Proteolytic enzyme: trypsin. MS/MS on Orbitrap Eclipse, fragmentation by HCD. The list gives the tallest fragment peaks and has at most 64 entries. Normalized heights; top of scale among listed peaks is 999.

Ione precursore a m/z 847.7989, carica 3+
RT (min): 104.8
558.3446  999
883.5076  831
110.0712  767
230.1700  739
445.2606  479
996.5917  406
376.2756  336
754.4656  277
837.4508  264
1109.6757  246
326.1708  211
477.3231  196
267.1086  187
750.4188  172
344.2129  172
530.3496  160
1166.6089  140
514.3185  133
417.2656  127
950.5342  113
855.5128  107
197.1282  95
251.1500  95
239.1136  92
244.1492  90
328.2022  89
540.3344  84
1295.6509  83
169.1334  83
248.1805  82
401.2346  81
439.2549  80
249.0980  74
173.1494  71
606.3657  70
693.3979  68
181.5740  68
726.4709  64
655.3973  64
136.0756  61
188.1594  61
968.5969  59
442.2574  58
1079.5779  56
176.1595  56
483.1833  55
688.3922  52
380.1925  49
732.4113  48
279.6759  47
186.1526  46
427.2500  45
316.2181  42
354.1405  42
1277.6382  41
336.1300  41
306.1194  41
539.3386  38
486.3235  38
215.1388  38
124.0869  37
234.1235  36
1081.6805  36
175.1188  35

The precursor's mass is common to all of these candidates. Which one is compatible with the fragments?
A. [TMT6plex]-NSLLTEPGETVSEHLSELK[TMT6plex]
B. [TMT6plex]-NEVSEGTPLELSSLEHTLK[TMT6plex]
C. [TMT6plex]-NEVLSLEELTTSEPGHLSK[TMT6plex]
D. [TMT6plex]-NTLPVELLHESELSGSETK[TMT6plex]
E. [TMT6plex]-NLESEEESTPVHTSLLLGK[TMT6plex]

Best fit: D

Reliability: 99%
Labelled peaks: 110.0712 imm H, 169.1334 int. PV-CO, 197.1282 int. PV, 215.1388 int. TL, 230.1700 cleaved tag, 239.1136 int. HE-CO, 249.0980 int. HE-H2O, 251.1500 int. LH, 267.1086 int. HE, 316.2181 a1, 326.1708 int. PVE, 336.1300 int. HES-H2O, 344.2129 b1, 354.1405 int. HES, 376.2756 y1, 380.1925 int. LHE, 417.2656 a2, 427.2500 b2-H2O, 439.2549 int. LPVE, 445.2606 b2, 477.3231 y2, 483.1833 int. HESE, 530.3496 a3, 540.3344 b3-H2O, 558.3446 b3, 606.3657 y3, 655.3973 b4, 688.3922 b10 2+, 693.3979 y4, 726.4709 a5, 732.4113 y5-H2O, 750.4188 y5, 754.4656 b5, 837.4508 y6, 855.5128 a6, 883.5076 b6, 950.5342 y7, 968.5969 a7, 996.5917 b7, 1079.5779 y8, 1081.6805 a8, 1109.6757 b8, 1166.6089 y9, 1277.6382 y10-H2O, 1295.6509 y10